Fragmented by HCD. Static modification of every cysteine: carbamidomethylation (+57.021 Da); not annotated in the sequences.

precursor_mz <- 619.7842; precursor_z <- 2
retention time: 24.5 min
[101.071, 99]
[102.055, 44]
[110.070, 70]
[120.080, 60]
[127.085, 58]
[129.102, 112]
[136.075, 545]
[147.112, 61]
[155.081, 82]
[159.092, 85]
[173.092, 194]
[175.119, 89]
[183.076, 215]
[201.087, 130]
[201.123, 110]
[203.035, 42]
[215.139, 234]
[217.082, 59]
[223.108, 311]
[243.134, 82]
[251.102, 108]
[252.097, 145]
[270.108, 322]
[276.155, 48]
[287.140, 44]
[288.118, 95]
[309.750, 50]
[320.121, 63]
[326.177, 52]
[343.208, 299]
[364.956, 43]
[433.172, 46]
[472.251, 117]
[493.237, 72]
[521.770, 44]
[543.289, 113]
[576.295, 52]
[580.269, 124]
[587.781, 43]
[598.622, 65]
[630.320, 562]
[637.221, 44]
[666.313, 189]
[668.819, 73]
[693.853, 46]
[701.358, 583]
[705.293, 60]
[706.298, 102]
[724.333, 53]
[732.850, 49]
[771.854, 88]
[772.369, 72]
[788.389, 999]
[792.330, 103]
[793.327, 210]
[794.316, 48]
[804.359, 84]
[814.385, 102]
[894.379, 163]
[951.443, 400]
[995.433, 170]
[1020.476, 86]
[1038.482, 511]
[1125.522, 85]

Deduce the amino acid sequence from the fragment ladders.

Precursor m/z 619.7842 at 2+ works out to 1237.554 Da neutral mass.

From the C-terminus, the y series, with water plus one proton (19.018) as its origin:
y1 175.119: +156.101 = R
y3 343.208: +168.089 = maybe A + P; order not shown
y4 472.251: +129.043 = E
y5 543.289: +71.038 = A
y6 630.320: +87.031 = S
y7 701.358: +71.038 = A
y8 788.389: +87.031 = S
y9 951.443: +163.054 = Y
y10 1038.482: +87.039 = S
y11 1125.522: +87.040 = S
Taking the last y ion from MH+ leaves 113.04 = A with the terminal +42.01

b-ion series, N-terminus onward, starting at 1.007 (a proton):
b2 201.087: +200.080 = maybe A + E; order not shown
b3 288.118: +87.031 = S

Together the steps give [+42.0106]-ASSYSASAE{168.089}R, with each open stretch written as its mass.

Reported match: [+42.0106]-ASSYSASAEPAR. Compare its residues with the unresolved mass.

168.089 = PA (calculated 168.090)
The whole peptide comes to 1237.557 Da, against 1237.554 measured.

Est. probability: 99%
Interpreted peaks: 102.055 [immonium E] | 136.075 [immonium Y] | 173.092 [a2] | 175.119 [y1] | 183.076 [b2-H2O] | 201.087 [b2] | 223.108 [int(SY-CO)] | 251.102 [int(SY)] | 270.108 [b3-H2O] | 288.118 [b3] | 343.208 [y3] | 433.172 [b4-H2O] | 472.251 [y4] | 543.289 [y5] | 630.320 [y6] | 701.358 [y7] | 788.389 [y8] | 951.443 [y9] | 1020.476 [y10-H2O] | 1038.482 [y10] | 1125.522 [y11]